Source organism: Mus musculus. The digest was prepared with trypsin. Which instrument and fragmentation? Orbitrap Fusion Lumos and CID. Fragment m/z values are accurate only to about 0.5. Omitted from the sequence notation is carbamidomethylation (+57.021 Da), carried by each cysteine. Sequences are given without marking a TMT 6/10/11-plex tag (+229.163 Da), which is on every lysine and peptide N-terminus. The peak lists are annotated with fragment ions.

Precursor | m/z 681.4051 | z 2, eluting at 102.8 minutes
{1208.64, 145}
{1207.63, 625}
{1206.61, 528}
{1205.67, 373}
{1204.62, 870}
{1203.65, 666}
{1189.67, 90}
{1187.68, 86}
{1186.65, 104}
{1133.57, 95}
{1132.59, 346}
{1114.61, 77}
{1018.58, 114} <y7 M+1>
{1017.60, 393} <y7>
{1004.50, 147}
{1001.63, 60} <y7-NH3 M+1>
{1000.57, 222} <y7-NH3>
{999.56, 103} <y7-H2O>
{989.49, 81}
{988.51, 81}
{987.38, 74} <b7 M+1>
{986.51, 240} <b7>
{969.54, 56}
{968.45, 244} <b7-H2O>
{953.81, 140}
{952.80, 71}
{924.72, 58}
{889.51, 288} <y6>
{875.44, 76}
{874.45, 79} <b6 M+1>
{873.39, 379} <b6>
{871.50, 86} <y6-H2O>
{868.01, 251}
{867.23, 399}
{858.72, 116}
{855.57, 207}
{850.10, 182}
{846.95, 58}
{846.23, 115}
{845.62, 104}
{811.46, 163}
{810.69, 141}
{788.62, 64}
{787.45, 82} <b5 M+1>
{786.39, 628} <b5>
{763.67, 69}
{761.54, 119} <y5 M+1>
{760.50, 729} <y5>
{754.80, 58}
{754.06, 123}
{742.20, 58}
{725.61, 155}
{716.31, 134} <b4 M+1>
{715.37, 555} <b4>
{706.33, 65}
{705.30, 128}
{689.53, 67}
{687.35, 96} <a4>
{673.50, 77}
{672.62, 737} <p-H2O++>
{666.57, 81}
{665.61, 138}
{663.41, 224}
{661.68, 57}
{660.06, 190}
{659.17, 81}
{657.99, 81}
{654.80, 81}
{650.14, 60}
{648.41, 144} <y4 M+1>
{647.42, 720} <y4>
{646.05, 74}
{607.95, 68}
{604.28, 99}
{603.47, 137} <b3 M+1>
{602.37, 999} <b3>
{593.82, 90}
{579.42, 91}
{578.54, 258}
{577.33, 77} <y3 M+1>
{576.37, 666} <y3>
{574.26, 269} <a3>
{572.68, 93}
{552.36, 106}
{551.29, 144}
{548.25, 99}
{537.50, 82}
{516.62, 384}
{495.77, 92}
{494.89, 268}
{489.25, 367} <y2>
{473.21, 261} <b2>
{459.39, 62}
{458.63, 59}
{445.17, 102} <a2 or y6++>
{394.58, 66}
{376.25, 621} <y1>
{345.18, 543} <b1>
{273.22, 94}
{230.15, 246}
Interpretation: DQELASLK
Reliability: 0.99
Modified residues: only the fixed ones; Molecular formula: C54[13C]8H106N12[15N]2O19; Calculated mass: 1360.7968 Da; Error: -0.8 ppm; Backbone bonds with an ion: 7 of 7; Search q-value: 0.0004; Protein match: Nuclear mitotic apparatus protein 1 (Numa1, E9Q7G0); Species: Mus musculus; Observed mass: 1360.796 Da